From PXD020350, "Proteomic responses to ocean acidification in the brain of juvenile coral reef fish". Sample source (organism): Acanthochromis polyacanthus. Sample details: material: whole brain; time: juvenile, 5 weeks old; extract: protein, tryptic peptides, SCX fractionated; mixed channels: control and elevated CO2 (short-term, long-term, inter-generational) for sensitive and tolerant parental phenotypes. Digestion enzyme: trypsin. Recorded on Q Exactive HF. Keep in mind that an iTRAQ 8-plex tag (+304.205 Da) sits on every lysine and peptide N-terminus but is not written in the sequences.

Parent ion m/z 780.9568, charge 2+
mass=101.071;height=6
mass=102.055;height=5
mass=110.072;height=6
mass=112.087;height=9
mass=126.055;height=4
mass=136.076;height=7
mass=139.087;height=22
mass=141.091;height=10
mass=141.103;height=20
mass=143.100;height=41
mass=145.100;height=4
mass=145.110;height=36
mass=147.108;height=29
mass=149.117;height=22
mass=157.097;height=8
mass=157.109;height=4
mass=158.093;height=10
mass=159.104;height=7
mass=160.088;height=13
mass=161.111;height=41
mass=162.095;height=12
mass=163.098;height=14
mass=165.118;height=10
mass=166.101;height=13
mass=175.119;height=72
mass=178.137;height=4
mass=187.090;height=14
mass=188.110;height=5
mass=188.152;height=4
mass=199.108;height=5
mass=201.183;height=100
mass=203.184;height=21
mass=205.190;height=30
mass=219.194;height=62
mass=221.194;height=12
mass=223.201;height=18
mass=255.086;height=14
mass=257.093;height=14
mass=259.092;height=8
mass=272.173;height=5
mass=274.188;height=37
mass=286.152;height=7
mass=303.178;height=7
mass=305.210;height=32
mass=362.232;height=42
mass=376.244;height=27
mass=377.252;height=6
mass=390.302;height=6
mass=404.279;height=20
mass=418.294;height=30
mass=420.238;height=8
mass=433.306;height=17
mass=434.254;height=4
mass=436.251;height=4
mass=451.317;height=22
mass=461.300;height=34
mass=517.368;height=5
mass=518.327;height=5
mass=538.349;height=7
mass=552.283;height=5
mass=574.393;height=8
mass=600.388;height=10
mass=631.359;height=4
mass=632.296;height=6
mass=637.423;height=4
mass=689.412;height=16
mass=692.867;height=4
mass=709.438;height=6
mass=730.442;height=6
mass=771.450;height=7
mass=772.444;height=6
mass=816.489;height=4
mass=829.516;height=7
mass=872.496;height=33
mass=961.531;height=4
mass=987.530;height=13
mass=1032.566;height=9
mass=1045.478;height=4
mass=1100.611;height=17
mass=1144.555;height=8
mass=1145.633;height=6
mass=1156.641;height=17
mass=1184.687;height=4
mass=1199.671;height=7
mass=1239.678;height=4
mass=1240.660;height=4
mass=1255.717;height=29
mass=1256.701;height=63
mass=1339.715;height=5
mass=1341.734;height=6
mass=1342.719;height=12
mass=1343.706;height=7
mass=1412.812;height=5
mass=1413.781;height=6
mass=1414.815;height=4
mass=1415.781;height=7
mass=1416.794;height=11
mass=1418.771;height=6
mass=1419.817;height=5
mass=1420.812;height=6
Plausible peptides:
* GVIDTGNALIQR (confidence 99%)
Modified residues: only the fixed ones
Formula: C60[13C]7H117N20[15N]O21
Theoretical neutral mass: 1559.8938 Da
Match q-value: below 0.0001
Source protein: Spectrin alpha chain, non-erythrocytic 1 (A0A3Q1EVZ1)
Residues: 1490-1501
Neutral mass: 1559.899 Da
Residues whose order the peaks leave open: G6-N7
Peak annotations: 175.12 [y(1)], 362.23 [b(1)], 461.30 [b(2)], 872.50 [y(8)], 433.31 [a(2)], 1100.61 [y(10)], 689.41 [b(4)], 987.53 [y(9)], 600.39 [y(5)], 158.09 [y(1)-NH3], 112.09 [Imm-R-NH3], 1032.57 [b(8)], 574.39 [b(3)], 286.15 [y(2)-NH3], 1199.67 [y(11)], 303.18 [y(2)], 771.45 [y(7)], 1145.63 [b(9)], 101.07 [Imm-Q], 772.44 [precursor-NH3(2+)], 961.53 [b(7)], 157.11 [y(1)-H2O]